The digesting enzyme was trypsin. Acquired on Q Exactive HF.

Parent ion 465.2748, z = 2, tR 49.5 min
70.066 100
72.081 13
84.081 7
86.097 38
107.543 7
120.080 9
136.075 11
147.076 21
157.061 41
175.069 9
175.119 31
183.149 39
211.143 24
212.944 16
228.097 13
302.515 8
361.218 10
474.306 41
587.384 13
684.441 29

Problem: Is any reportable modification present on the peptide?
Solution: None to report.

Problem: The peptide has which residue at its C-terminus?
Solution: That is arginine (R).

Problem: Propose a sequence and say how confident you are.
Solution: SSAPLLSVR 0.99

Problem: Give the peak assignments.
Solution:
immonium P 70.066
immonium V 72.081
immonium L/I 86.097
a2 147.076
b2-H2O 157.061
b2 175.069
y1 175.119
int(PL-CO) 183.149
int(PL) 211.143
b3-H2O 228.097
y3 361.218
y4 474.306
y5 587.384
y6 684.441

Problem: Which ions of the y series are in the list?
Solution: y1, y3, y4, y5 and y6.

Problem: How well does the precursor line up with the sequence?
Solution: From the calculated m/z, 465.2744, an error of +0.9 ppm follows.

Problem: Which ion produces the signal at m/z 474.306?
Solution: m/z 474.306, ion y4, the last 4 residues (LSVR), charge 1+.

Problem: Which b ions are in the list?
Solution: b2.